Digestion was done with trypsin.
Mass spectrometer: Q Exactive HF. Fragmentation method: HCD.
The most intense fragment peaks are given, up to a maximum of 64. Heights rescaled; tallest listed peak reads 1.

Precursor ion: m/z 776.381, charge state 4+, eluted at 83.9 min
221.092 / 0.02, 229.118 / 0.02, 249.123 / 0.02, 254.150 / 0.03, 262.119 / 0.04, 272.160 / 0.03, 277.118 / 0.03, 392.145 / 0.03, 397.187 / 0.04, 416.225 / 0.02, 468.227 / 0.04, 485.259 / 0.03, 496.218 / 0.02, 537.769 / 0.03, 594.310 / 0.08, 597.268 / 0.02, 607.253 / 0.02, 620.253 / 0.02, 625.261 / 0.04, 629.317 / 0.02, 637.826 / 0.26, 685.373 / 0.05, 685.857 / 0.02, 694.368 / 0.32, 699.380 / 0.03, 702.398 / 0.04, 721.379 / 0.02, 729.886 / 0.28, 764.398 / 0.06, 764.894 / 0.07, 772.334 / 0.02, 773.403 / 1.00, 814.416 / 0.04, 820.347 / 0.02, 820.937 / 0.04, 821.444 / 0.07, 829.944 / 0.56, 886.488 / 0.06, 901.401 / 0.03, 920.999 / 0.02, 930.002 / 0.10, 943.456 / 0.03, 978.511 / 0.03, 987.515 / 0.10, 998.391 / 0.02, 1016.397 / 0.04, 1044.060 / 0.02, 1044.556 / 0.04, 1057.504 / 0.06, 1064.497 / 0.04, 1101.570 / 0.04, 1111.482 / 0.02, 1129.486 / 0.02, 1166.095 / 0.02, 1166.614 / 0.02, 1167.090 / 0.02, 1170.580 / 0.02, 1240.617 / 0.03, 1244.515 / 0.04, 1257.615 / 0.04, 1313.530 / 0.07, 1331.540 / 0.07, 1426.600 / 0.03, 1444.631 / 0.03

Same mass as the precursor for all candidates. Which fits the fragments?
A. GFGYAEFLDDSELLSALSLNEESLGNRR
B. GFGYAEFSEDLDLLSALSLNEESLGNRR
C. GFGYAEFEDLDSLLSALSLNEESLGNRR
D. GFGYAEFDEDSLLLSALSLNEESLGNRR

GFGYAEFEDLDSLLSALSLNEESLGNRR, choice C.

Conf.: 99%
Ion assignments:
y14^2+	773.403
y15^2+	829.944
y12^2+	694.368
y13^2+	729.886
y11^2+	637.826
y17^2+	930.002
y18^2+	987.515
y10^2+	594.310
b12-18	1313.530
y15-18^2+ 13C	821.444
y14-17^2+	764.894
b12	1331.540
y14-18^2+	764.398
y16^2+	886.488
y9-17	1057.504
y6-17	685.373
y11-17	1257.615
b9	1016.397
y20^2+	1101.570
y7-17	814.416
y15-18^2+	820.937
b11	1244.515
b6	625.261
y6	702.398
a5	468.227
y19^2+ 13C	1044.556
b3	262.119
y9^2+	537.769
y4-17	485.259
FED internal	392.145
LSA-18 internal	254.150
y8-17	943.456
y18-18^2+	978.511
LSA internal	272.160
EF internal	277.118
b13	1444.631
b5	496.218
y13-17^2+	721.379
b10	1129.486
y19^2+	1044.060
b6-18	607.253
DL internal	229.118
y7^2+	416.225
b7	772.334
y12-17^2+	685.857
a6	597.268
y21^2+	1166.095
b9-18	998.391
y17-18^2+	920.999
y11-17^2+	629.317
EF-28 internal	249.123
b10-18	1111.482
y10-17	1170.580
GY internal	221.092